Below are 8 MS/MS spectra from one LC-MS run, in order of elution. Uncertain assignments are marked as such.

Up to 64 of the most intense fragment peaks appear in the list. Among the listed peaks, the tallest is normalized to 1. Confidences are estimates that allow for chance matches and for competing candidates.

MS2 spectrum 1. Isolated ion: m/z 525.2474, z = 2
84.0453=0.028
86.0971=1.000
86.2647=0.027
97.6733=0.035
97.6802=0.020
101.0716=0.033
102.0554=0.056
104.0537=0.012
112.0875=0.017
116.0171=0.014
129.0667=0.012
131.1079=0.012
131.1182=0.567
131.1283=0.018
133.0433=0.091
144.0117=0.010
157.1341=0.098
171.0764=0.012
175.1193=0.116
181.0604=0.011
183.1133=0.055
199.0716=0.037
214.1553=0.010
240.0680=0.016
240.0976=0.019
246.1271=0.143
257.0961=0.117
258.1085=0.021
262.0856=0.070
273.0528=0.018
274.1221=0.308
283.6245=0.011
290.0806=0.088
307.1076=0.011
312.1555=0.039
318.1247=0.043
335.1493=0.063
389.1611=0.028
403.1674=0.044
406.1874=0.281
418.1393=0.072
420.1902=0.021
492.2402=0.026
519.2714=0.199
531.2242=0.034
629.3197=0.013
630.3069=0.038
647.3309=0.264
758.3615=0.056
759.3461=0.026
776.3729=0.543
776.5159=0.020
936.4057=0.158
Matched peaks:
immonium E-H2O	84.0453
immonium L/I	86.0971
immonium Q	101.0716
immonium E	102.0554
immonium R-NH3	112.0875
immonium C(cam)	133.0433
y1	175.1193
int EQ-H2O	240.0976
a2	246.1271
int EQ	258.1085
int C[Carbamidomethyl]E-CO	262.0856
b2	274.1221
int C[Carbamidomethyl]E	290.0806
y2-NH3	318.1247
y2	335.1493
y3-NH3	389.1611
b3	403.1674
y3	406.1874
int C[Carbamidomethyl]EQ	418.1393
y4	519.2714
b4	531.2242
y5-NH3	630.3069
y5	647.3309
y6-H2O	758.3615
y6-NH3	759.3461
y6	776.3729
y7	936.4057
Possible identities:
- LC[Carbamidomethyl]EQIAC[Carbamidomethyl]R, 0.99

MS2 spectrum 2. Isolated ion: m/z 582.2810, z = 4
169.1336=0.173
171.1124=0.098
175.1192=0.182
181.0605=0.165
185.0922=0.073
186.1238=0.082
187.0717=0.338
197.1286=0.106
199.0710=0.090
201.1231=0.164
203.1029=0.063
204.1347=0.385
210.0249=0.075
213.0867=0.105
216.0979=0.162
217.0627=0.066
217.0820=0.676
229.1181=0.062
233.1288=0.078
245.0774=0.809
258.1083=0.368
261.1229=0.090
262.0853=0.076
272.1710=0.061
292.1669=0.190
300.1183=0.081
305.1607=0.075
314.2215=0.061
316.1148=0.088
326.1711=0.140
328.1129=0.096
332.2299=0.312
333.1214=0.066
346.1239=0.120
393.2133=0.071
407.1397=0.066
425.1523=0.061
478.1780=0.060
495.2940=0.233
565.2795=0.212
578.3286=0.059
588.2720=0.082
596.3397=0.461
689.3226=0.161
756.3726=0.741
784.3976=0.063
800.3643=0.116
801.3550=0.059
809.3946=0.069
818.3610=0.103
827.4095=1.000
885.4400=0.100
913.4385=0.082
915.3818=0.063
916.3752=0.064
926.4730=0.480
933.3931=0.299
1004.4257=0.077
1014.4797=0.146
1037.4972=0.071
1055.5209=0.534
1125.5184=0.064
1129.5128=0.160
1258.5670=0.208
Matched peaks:
int PV-CO	169.1336
int VA	171.1124
int DP-CO	185.0922
y2-H2O	186.1238
int AD	187.0717
int PV	197.1286
int VE-CO	201.1231
int TT	203.1029
y2	204.1347
int DP	213.0867
int TN	216.0979
int DE-CO	217.0820
int VE	229.1181
int DE	245.0774
b3	258.1083
int C[Carbamidomethyl]T	262.0853
int YK	292.1669
y3-H2O	314.2215
int ADE	316.1148
int PVE	326.1711
int DET-H2O	328.1129
y3	332.2299
int AC[Carbamidomethyl]T	333.1214
int DET	346.1239
int TYK	393.2133
int C[Carbamidomethyl]TY-H2O	407.1397
int C[Carbamidomethyl]TY	425.1523
y4	495.2940
y5-H2O	578.3286
y5	596.3397
y6	756.3726
y7-H2O	809.3946
y7	827.4095
y8	926.4730
y9	1055.5209
Possible identities:
- AADETNTTRDPVEVAC[Carbamidomethyl]TYKGK, 0.90

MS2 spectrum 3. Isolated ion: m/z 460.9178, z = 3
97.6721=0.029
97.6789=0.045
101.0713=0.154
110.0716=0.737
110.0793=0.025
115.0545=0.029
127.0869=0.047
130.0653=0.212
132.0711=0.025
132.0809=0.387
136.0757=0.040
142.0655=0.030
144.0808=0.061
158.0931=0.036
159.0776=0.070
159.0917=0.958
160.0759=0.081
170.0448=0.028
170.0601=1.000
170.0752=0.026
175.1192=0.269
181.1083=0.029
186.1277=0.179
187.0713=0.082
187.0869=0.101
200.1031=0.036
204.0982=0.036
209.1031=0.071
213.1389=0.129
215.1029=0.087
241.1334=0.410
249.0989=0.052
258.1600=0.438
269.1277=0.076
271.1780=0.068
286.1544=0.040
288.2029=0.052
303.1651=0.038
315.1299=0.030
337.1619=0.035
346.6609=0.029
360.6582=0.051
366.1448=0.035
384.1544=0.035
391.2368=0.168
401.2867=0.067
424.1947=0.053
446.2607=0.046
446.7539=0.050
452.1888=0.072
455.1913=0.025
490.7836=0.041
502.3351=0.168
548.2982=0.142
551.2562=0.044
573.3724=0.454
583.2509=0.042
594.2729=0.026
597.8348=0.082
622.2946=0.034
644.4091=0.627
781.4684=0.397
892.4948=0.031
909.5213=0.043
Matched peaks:
immonium Q	101.0713
immonium H	110.0716
y1-NH3	158.0931
int DA-CO	159.0776
immonium W	159.0917
y1	175.1192
int HA-CO	181.1083
int DA	187.0713
int AQ	200.1031
int HA	209.1031
int VD	215.1029
a2	258.1600
y2-NH3	271.1780
b2	286.1544
y2	288.2029
int DAQ	315.1299
int AQH	337.1619
b6-NH3++	360.6582
y7++	391.2368
y3	401.2867
y8-H2O++	446.2607
y8-NH3++	446.7539
int DAQH	452.1888
y9++	490.7836
y4	502.3351
y10++	548.2982
y5	573.3724
b5-NH3	583.2509
y11++	597.8348
y6	644.4091
y7	781.4684
y8-NH3	892.4948
y8	909.5213
Possible identities:
- WVDAQHAATILR, 0.99

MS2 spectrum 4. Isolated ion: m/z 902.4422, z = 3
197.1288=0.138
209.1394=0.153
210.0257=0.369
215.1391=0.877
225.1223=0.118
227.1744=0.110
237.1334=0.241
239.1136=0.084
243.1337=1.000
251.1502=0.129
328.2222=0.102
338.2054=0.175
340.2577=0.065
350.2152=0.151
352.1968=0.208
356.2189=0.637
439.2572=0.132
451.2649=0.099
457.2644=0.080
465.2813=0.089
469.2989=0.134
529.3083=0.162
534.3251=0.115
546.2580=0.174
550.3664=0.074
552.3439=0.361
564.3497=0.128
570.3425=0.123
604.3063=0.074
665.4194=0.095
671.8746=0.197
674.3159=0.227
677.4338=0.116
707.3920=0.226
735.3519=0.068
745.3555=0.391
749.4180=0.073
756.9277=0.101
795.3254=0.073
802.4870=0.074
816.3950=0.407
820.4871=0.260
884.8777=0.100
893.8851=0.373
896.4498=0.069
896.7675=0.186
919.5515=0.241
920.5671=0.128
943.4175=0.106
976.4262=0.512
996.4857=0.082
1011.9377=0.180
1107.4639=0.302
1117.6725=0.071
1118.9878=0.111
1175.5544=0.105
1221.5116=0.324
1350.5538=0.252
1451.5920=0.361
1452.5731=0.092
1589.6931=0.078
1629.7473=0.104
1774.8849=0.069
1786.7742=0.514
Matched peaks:
int VP	197.1288
int HV-CO	209.1394
a2	215.1391
b2-H2O	225.1223
int LL	227.1744
int HV	237.1334
int TH	239.1136
b2	243.1337
int LH	251.1502
a3	328.2222
b3-H2O	338.2054
int LLL	340.2577
int TLH	352.1968
b3	356.2189
int TLHV	451.2649
int LTLH	465.2813
b4	469.2989
y4	546.2580
b5-H2O	552.3439
b5	570.3425
b6-H2O	665.4194
y5	674.3159
y6	745.3555
b7-H2O	802.4870
y7	816.3950
b7	820.4871
y15-H2O++	884.8777
y15++	893.8851
precursor-H2O+++	896.4498
precursor-NH3+++	896.7675
b8	919.5515
y16++	943.4175
y8	976.4262
y17++	1011.9377
y9	1107.4639
b10	1117.6725
y20++	1175.5544
y10	1221.5116
y11	1350.5538
y12	1451.5920
y15	1786.7742
Possible identities:
- ELLLTLHVPTHTENMC[Carbamidomethyl]AAQNQER, 0.99

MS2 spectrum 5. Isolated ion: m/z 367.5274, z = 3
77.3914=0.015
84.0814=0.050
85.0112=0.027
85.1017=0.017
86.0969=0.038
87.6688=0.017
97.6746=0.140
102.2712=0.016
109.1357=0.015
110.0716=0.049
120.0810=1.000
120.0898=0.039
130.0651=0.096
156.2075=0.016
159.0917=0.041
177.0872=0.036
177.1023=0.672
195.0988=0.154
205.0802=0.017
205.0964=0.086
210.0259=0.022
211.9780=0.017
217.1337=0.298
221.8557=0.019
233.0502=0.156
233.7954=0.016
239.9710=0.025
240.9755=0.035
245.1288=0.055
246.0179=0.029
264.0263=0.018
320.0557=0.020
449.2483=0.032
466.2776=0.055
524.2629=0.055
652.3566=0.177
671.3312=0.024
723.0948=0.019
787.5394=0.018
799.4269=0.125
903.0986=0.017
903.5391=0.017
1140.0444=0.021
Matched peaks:
immonium K-NH3	84.0814
immonium F	120.0810
immonium W	159.0917
a2	177.1023
b2	205.0964
int FP-CO	217.1337
int FP	245.1288
y3-NH3	449.2483
y3	466.2776
y4	652.3566
y5	799.4269
Possible identities:
- GFPFWYRK, 0.95

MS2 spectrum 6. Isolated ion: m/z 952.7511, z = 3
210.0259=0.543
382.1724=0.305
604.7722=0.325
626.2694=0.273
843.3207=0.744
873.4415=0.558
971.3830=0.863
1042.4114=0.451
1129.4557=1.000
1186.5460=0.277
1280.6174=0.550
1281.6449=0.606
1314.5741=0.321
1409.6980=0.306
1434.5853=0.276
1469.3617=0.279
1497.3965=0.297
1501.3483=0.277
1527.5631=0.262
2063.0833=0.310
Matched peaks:
y5	626.2694
y7	843.3207
y9	971.3830
y10	1042.4114
y11	1129.4557
Possible identities:
- QRTDLSHIEDM[Oxidation]GSQISAGAGC[Carbamidomethyl]C[Carbamidomethyl]GFSR, 0.60
- something else, 0.40

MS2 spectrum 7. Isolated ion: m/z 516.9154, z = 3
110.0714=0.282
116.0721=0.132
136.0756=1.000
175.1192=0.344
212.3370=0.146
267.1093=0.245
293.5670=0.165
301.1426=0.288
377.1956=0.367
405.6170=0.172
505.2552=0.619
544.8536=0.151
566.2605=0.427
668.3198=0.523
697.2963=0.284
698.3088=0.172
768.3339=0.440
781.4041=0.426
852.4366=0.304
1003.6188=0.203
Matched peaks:
immonium H	110.0714
immonium Y	136.0756
y1	175.1192
b2	267.1093
y3	377.1956
y4	505.2552
b5	566.2605
y5	668.3198
b6	697.2963
b7	768.3339
y6	781.4041
y7	852.4366
Possible identities:
- HEGELMALYQAMR, 0.99

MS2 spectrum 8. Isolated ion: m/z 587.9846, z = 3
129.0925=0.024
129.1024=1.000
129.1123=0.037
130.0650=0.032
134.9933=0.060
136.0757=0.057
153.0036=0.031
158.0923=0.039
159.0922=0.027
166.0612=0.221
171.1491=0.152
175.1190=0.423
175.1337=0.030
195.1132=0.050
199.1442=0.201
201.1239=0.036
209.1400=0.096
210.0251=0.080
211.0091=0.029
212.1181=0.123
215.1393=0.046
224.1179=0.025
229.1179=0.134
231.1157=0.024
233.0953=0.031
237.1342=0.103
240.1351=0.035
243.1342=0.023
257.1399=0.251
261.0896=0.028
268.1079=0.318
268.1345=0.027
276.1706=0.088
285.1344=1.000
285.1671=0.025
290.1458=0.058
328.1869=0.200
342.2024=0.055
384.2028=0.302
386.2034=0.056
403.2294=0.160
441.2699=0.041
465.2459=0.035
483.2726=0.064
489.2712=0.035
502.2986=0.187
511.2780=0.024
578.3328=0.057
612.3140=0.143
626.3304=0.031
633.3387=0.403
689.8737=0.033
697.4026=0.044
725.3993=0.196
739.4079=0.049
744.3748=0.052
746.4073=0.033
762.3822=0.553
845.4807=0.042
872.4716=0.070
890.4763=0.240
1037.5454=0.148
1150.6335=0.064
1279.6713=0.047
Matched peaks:
immonium R	129.1123
y1-NH3	158.0923
int VV-CO	171.1491
y1	175.1190
int VV	199.1442
int VE-CO	201.1239
int HV-CO	209.1400
int EL-CO	215.1393
int VE	229.1179
int MV	231.1157
int EM-CO	233.0953
int HV	237.1342
int EL	243.1342
a2	257.1399
int EM	261.0896
int FK	276.1706
b2	285.1344
y2	290.1458
int VVE	328.1869
int VEL	342.2024
b3	384.2028
y3-NH3	386.2034
y3	403.2294
int VVEL	441.2699
int HVVE	465.2459
b4	483.2726
int VELF	489.2712
y4	502.2986
b5	612.3140
y5	633.3387
y11++	689.8737
a6	697.4026
b6	725.3993
y12++	739.4079
y6-H2O	744.3748
y6	762.3822
b7	872.4716
y7	890.4763
y8	1037.5454
y9	1150.6335
y10	1279.6713
Possible identities:
- FHVVELFKEMVLDR, 0.99

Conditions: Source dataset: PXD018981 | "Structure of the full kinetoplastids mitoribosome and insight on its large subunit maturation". The study covers Leishmania tarentolae and Trypanosoma cruzi cruzi. The protease used was trypsin. Instrument: Q Exactive, HCD.